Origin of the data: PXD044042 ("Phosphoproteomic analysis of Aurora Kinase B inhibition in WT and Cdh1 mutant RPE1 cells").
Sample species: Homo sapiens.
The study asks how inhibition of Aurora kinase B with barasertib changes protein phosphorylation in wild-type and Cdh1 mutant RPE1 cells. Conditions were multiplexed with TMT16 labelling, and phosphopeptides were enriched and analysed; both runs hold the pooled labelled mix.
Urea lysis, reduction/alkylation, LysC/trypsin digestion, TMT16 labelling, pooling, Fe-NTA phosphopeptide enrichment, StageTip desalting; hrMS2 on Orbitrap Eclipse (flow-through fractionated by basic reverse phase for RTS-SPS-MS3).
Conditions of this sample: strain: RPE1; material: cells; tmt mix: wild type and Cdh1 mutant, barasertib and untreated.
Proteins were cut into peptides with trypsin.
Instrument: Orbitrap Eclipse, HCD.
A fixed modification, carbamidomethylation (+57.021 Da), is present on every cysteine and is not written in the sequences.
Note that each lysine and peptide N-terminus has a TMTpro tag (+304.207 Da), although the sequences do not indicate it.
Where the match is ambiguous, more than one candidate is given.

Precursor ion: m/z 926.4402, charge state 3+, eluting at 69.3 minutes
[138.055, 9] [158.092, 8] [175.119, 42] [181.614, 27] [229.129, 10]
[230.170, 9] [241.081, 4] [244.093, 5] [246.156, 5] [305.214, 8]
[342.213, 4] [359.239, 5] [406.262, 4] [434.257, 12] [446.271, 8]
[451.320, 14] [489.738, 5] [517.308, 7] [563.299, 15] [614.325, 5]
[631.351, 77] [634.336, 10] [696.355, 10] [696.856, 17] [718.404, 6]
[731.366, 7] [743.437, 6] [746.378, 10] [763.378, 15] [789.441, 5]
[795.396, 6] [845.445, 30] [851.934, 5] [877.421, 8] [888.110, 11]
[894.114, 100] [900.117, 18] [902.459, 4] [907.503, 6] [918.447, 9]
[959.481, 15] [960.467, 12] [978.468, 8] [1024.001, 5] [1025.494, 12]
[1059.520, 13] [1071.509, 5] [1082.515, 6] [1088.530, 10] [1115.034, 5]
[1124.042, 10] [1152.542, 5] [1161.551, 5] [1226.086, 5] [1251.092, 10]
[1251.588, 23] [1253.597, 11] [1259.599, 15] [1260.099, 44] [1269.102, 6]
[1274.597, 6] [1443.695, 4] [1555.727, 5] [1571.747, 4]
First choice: EEAENTLQS[Phospho]FRQDVDNASLAR [0.98]
Elemental formula: C106[13C]7H183N32[15N]2O45P | Monoisotopic mass: 2776.2990 Da | Precursor error: -0.1 ppm | Share of listed intensity explained: 40% | Protein match: Vimentin (VIM, P08670) | Species: Homo sapiens | Measured neutral mass: 2776.299 Da
Peak annotations: 158.092 -> y1-NH3, 175.119 -> y1, 229.129 -> y2-NH3, 246.156 -> y2, 305.214 -> intact tag, 342.213 -> y3-NH3, 359.239 -> y3, 406.262 -> a1, 434.257 -> b1, 446.271 -> y4, 517.308 -> y5, 563.299 -> b2, 614.325 -> y6-NH3, 631.351 -> y6, 634.336 -> b3, 696.355 -> y12++, 746.378 -> y7, 763.378 -> b4, 845.445 -> y8, 877.421 -> b5, 960.467 -> y9, 978.468 -> b6, 1071.509 -> y10-NH3, 1088.530 -> y10